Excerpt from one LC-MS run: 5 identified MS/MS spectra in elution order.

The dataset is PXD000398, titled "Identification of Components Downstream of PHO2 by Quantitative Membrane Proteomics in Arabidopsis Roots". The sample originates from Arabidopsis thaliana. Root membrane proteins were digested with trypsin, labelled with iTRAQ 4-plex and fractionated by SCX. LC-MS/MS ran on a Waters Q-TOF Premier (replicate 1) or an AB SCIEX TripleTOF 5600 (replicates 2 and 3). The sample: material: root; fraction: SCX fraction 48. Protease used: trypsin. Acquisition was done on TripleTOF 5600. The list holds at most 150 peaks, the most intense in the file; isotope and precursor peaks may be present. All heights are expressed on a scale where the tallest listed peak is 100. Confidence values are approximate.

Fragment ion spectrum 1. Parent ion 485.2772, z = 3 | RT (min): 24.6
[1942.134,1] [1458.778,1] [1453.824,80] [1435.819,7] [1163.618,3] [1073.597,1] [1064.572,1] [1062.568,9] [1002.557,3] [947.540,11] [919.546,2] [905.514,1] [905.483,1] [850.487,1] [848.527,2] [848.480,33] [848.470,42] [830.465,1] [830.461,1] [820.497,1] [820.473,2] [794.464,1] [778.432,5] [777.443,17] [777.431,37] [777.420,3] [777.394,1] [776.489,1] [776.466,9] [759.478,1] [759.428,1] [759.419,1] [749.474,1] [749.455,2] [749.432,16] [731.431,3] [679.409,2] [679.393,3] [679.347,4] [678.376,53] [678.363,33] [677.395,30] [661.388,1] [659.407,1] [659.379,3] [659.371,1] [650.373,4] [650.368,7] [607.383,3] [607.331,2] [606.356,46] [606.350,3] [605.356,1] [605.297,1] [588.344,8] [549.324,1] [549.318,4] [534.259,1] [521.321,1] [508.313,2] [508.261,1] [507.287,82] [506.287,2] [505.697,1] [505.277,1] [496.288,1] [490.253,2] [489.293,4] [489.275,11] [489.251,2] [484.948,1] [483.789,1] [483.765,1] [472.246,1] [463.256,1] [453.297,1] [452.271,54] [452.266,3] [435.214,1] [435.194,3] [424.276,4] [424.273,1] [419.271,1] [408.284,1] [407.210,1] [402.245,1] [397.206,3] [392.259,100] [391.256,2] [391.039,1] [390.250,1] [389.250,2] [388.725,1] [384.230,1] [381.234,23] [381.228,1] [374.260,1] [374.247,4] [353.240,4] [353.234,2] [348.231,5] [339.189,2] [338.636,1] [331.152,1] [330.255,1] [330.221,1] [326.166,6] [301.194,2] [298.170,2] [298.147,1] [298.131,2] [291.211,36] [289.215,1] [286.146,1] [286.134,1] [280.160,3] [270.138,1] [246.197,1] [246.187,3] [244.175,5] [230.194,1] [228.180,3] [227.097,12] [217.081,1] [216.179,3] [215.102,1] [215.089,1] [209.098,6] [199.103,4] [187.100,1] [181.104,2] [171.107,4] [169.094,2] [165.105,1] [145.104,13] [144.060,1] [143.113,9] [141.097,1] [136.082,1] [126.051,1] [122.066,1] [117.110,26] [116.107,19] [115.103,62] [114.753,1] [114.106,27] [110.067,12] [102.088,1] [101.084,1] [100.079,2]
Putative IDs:
* (itraq4)-VHAPEVAVDTK(itraq4) [99%]
Backbone bonds with an ion: 10 of 10
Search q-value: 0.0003
Interpreted peaks: tag reporter 114.106, tag reporter 115.103, tag reporter 116.107, tag reporter 117.110, int(VD) 215.102, a1 216.179, int(DT) 217.081, b1 244.175, y1 291.211, a2 353.240, y2-H2O 374.247, b2 381.234, y2 392.259, int(APEV) 397.206, a3 424.276, int(HAPE) 435.194, b3 452.271, y3-H2O 489.275, y3-NH3 490.253, y3 507.287, b4 549.324, y4-H2O 588.344, y4 606.356, a5 650.373, y5-H2O 659.379, y5 677.395, b5 678.363, b6-H2O 759.419, y6 776.466, b6 777.443, a7 820.473, b7-H2O 830.461, b7 848.470, y7 905.514, a8 919.546, b8 947.540, y8 1002.557, b9 1062.568, y9 1073.597, b10 1163.618, p 1453.824

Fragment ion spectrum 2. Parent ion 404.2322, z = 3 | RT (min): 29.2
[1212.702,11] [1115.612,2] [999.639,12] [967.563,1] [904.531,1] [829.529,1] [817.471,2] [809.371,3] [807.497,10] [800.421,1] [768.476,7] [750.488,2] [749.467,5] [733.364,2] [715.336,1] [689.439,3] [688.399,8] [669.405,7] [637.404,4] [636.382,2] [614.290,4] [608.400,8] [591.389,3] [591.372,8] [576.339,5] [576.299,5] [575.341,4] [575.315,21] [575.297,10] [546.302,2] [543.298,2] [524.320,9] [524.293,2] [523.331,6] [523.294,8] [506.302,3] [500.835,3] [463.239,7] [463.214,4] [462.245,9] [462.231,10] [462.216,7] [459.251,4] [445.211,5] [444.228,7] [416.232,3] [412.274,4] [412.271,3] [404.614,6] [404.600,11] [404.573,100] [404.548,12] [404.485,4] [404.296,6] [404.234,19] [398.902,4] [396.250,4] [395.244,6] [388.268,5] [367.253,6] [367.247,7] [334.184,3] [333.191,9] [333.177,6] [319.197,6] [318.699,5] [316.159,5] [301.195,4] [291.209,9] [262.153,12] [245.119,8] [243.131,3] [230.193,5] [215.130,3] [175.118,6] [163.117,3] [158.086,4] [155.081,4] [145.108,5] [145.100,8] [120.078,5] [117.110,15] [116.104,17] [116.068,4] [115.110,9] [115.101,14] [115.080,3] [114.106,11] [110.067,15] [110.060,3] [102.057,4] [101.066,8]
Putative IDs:
* (itraq4)-LHQLLEASR [90%]
Backbone bonds with an ion: 6 of 8
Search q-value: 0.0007
Interpreted peaks: tag reporter 114.106, tag reporter 115.110, tag reporter 116.104, tag reporter 117.110, tag ion 145.108, y1 175.118, y2 262.153, y3-NH3 316.159, b4^2 318.699, y3 333.191, a2 367.253, y4-H2O 444.228, y4-NH3 445.211, y4 462.231, y5 575.315, y6 688.399, b5 749.467

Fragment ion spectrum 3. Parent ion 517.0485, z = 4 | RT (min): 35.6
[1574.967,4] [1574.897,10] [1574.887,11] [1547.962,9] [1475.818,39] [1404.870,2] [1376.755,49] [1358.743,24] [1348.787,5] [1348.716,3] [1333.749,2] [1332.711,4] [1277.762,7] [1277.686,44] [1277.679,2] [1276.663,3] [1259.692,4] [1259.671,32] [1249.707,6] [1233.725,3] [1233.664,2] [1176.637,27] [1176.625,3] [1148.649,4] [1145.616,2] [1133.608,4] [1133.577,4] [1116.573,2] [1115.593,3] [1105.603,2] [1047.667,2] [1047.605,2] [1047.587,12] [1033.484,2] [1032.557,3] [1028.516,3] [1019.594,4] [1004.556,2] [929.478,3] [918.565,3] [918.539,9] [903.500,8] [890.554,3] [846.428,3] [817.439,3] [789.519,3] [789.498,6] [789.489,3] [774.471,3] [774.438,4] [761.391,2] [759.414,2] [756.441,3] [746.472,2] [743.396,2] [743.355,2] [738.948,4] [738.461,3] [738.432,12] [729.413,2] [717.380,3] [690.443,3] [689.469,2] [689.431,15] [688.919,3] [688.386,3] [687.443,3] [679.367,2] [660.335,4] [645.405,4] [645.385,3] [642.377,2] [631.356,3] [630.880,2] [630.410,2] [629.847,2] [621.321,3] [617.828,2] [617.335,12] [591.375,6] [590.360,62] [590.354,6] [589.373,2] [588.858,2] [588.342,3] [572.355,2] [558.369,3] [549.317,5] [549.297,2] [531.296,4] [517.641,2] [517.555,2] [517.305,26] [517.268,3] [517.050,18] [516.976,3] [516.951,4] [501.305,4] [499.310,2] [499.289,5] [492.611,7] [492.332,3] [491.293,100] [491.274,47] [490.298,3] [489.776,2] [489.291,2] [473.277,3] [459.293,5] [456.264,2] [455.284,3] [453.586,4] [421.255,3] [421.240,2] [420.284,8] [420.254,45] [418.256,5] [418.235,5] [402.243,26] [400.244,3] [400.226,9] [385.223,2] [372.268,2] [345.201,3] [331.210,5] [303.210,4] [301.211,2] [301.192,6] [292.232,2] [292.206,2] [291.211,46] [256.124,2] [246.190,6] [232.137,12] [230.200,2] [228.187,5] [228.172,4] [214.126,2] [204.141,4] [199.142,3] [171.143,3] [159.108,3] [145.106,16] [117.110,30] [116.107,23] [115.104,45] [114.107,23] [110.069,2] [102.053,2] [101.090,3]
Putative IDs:
* (itraq4)-SVSVK(itraq4)EEETVVVAEK(itraq4) [99%]
Backbone bonds with an ion: 13 of 14
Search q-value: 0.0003
Interpreted peaks: imm. E 102.053, tag reporter 114.107, tag reporter 115.104, tag reporter 116.107, tag reporter 117.110, int(VV) 199.142, b1 232.137, y1 291.211, a2 303.210, b2 331.210, int(VK(itraq4)) 372.268, b3-H2O 400.226, y2-H2O 402.243, b3 418.235, y2 420.254, y2+i 421.255, y3-H2O 473.277, y3 491.293, b4-H2O 499.289, p^4 517.050, p^4+i 517.305, p^4+2i 517.555, int(VSVK(itraq4)) 558.369, y4-H2O 572.355, int(SVK(itraq4)E) 588.342, y4 590.360, y5 689.431, b11-H2O^2 729.413, b5 789.498, a6 890.554, b6 918.539, a7 1019.594, b7 1047.587, b8 1176.637, b9-H2O 1259.671, y10 1276.663, b9 1277.686, b10-H2O 1358.743, b10 1376.755, b11 1475.818, b12 1574.887

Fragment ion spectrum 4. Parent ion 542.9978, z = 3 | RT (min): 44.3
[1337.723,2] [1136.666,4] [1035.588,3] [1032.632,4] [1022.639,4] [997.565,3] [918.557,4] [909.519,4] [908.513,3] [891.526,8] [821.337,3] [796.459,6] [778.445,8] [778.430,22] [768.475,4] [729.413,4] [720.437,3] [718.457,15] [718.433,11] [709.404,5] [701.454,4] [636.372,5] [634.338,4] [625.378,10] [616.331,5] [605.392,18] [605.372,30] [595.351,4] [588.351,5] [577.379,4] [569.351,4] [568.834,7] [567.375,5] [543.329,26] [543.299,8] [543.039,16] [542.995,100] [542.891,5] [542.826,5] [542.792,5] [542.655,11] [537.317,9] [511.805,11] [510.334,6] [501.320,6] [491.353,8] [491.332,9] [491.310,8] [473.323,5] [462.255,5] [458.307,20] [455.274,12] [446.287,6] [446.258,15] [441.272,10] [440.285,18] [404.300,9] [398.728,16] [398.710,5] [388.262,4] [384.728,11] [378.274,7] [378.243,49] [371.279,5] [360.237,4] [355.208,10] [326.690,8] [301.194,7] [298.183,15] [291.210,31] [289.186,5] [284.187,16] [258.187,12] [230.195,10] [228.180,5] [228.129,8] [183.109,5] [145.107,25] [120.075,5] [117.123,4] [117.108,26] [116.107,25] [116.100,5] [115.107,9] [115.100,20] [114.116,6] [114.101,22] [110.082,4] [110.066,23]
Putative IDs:
* (itraq4)-LISHGGSLLNLSK(itraq4) [99%]
Backbone bonds with an ion: 10 of 12
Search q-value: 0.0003
From protein: Probable nucleolar protein 5-2 (NOP5-2, Q9MAB3)
Interpreted peaks: tag reporter 114.101, tag reporter 114.116, tag reporter 115.107, tag reporter 116.107, tag reporter 117.108, a1 230.195, b4-H2O^2 289.186, y1 291.210, b4^2 298.183, b6^2 355.208, y2-H2O 360.237, b2 371.279, y2 378.243, b7^2 398.728, b8-H2O^2 446.258, b8^2 455.274, b3 458.307, y3-H2O 473.323, y3 491.332, b9^2 511.805, p-NH3^3 537.317, p^3 542.995, p^3+i 543.329, b10^2 568.834, y4-NH3 588.351, y4 605.372, b11^2 625.378, b6 709.404, y5 718.457, b7-H2O 778.430, b7 796.459, b8-H2O 891.526, b8 909.519, y7 918.557, y9 1032.632, b10 1136.666

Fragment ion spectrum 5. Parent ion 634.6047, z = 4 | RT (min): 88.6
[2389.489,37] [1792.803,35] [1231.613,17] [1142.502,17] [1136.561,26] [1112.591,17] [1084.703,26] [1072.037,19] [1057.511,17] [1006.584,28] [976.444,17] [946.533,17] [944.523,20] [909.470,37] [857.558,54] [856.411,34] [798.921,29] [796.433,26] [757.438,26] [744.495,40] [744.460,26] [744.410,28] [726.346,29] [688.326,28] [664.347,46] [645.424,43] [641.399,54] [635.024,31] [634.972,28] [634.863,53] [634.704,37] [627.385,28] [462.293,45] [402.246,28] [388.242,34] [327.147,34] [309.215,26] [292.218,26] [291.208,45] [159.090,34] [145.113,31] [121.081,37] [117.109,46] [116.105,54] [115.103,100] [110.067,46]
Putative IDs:
* (itraq4)-K(itraq4)VEVILNQSVDLSSASDGNK(itraq4) [90%]
Backbone bonds with an ion: 6 of 19
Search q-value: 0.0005
Interpreted peaks: tag reporter 115.103, tag reporter 116.105, tag reporter 117.109, b9-H2O^2 641.399, b3 645.424, y5 664.347, y13^2 726.346, b4 744.495, b11^2 757.438, b5 857.558, b7 1084.703